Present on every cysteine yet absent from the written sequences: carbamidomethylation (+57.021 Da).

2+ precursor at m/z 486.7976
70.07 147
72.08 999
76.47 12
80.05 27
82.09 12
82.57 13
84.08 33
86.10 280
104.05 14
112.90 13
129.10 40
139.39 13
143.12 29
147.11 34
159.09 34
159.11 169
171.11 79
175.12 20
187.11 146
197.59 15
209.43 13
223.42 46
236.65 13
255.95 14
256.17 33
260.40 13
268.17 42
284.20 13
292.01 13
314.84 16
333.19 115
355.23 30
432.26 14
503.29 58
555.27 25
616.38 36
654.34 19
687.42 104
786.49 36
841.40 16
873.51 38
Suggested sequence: VSVAIAVWK - 99%
Calculated mass: 971.5804 Da
Matched intensity: 83%
Backbone bonds with an ion: 8 of 8
Source protein: Branched-chain-amino-acid aminotransferase (ilvE2, A0A060HII9)
Position in protein: 117-125
Species: Nitrososphaera viennensis
Measured neutral mass: 971.581 Da
Assignments: 147.11 (y1), 333.19 (y2), 432.26 (y3), 503.29 (y4), 616.38 (y5), 687.42 (y6), 786.49 (y7), 873.51 (y8), 187.11 (b2), 129.10 (y1-18), 268.17 (b3-18), 159.11 (a2), 143.12 (internal VA-28), 171.11 (internal VA), 256.17 (internal AIA), 284.20 (internal VAI), 355.23 (internal VAIA), 72.08 (V immonium), 84.08 (K-17 immonium), 86.10 (L/I immonium), 159.09 (W immonium)

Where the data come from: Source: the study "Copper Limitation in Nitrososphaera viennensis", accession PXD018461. Sample: Nitrososphaera viennensis EN76. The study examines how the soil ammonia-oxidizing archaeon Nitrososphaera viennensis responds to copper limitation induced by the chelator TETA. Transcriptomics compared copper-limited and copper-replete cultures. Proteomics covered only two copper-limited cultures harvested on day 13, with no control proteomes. Recorded for this sample: strain: EN76; material: cells; treatment: copper limitation (TETA chelator); time: 13 days; extract: TRIzol protein extract. Proteins were digested with trypsin. Instrument of acquisition: Q Exactive Plus. Multiply charged fragments may be listed at their singly charged m/z, since the data were charge-deconvoluted.